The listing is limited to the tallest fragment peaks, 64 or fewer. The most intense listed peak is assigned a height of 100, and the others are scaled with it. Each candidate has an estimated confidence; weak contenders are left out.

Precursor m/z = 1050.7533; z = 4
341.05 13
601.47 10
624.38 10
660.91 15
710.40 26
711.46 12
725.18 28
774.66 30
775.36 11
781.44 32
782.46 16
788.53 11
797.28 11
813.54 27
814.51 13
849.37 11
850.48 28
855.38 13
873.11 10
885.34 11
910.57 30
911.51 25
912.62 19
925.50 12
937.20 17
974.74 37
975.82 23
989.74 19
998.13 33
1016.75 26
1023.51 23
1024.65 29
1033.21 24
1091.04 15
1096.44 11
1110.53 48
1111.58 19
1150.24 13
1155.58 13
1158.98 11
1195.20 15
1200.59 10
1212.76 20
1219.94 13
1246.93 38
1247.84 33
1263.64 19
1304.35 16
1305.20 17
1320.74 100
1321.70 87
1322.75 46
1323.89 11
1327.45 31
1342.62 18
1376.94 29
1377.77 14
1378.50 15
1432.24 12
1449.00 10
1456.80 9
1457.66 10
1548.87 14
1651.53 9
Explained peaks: 710.40 is y5+ | 781.44 is y6+ | 910.57 is y7+ | 1023.51 is y8+ | 1110.53 is y9+ | 1320.74 is y11+ | 1449.00 is y12+ | 725.18 is y12++ | 774.66 is y13++ | 1246.93 is y22++ | 1304.35 is y23++ | 601.47 is b5+ | 925.50 is b8+ | 1155.58 is b10+ | 1456.80 is b13+ | 1091.04 is b20++ | 1327.45 is b24++ | 885.34 is b24+++ | 1376.94 is b25++ | 1212.76 is b22++ or b11+ | 711.46 is y5+ isotope | 782.46 is y6+ isotope | 1111.58 is y9+ isotope | 1321.70 is y11+ isotope | 1457.66 is b13+ isotope
Interpretation: NPFNKPNIETGEN(deam)HN(deam)GQSISNENDVKPISIEAPQFYR (prob. 35%); else NPFNKPN(deam)IETGENHN(deam)GQSISNENDVKPISIEAPQFYR (prob. 15%); else NPFNKPNIETGEN(deam)HNGQ(deam)SISNENDVKPISIEAPQFYR (prob. 5%); else other (prob. 45%)
Too few site-determining ions to place the modification firmly.

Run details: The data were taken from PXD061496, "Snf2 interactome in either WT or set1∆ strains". The sample comes from Saccharomyces cerevisiae. Experimental condition: material: Snf2-GFP affinity purification; extract: GFP nanobody pull-down, in-gel trypsin digest. Proteolysis was carried out with trypsin. MS instrument: Orbitrap Fusion. Fragment m/z values are accurate only to about 0.5.